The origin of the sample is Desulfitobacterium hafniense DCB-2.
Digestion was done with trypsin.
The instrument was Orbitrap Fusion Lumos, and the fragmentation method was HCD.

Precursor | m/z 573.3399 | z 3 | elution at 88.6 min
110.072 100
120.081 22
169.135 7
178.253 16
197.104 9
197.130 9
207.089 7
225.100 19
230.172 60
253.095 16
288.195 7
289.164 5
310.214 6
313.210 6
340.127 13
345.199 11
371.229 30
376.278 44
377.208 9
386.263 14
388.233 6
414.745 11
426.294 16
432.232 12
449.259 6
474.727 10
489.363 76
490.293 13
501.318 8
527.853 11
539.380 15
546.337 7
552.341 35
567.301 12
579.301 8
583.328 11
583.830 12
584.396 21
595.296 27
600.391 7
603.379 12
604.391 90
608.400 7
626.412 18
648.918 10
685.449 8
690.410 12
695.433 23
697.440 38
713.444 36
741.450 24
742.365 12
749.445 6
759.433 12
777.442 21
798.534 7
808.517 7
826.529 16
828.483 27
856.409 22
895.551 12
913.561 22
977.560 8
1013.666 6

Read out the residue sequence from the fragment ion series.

The precursor ion at m/z 573.3399 carries charge 3+, so its neutral mass is 1716.998 Da.

y series, read from the C-terminus, starting from water plus a proton (19.018):
y1 376.278: +357.260 = K(+229.16)
y2 489.363: +113.085 = L/I
y3 604.391: +115.028 = D
y4 741.450: +137.059 = H
y5 828.483: +87.033 = S
Gap from the last y ion to MH+: 889.52 = a stretch that the mass alone does not identify

The b series goes from the N-terminus, and its starting value is a proton (1.007):
b1 377.208: +376.201 = M(+15.99) with the terminal +229.16
b2 490.293: +113.085 = L/I
b3 603.379: +113.086 = L/I
b4 690.410: +87.031 = S
b5 777.442: +87.032 = S
b7 977.560: +200.118 = a gap that fits L/I + S, or T + V (order open)

Joining the ladders at b 777.442 and y 828.483: 113.09 = L/I

The peptide comes out as (tmt)-M(ox)LISSISHDLK(tmt), calculated mass 1716.985 Da. The steps do not tell L from I, so the letters chosen there are not shown by the ladders.

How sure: very strong
Labelled peaks: Imm-H at 110.07, int. SH-CO at 197.10, int. SH-H2O at 207.09, int. SH at 225.10, whole tag at 230.17, int. HD at 253.10, int. SHD at 340.13, y4^2+ at 371.23, y1 at 376.28, b1 at 377.21, y5^2+ at 414.75, b2-CH4SO at 426.29, y2 at 489.36, b2 at 490.29, b3-CH4SO at 539.38, b3 at 603.38, y3 at 604.39, b4-CH4SO at 626.41, b4 at 690.41, b5-CH4SO at 713.44, y4 at 741.45, a5 at 749.45, b5-H2O at 759.43, b5 at 777.44, b6-CH4SO at 826.53, y5 at 828.48, b7-CH4SO at 913.56, b7 at 977.56